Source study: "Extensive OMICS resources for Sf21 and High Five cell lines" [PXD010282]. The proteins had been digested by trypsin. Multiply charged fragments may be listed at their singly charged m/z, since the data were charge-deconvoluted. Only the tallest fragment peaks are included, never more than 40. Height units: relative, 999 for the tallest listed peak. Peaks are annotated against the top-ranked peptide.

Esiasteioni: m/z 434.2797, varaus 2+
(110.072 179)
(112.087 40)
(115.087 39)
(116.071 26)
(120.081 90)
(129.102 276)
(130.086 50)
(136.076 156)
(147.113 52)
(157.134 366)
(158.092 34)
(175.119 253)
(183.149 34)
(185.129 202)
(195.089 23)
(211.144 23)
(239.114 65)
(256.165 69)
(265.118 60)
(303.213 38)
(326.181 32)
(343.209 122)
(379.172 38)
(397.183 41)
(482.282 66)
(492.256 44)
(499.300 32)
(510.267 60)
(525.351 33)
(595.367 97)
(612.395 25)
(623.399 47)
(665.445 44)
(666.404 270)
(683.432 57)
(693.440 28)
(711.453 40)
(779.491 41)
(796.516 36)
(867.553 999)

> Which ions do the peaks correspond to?
175.119,y1
343.209,y3
612.395,y5
683.432,y6
796.516,y7
185.129,b2
256.165,b3
525.351,b5
693.440,b7
158.092,y1-NH3
326.181,y3-NH3
482.282,y4-NH3
595.367,y5-NH3
666.404,y6-NH3
779.491,y7-NH3
157.134,a2
665.445,a7
867.553,precursor
112.087,imm R-NH3

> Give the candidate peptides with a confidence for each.
ALALRPAR, probability 0.99

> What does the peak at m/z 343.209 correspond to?
m/z 343.209 represents y3, namely the last 3 residues (PAR), charge 1+.

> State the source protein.
Cell division cycle protein 16 homolog (LOC118269686, A0A9R0D5L8, Spodoptera frugiperda), residues 507 to 514 (shared; other genes: 2).

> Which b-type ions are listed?
b2, b3, b5 and b7.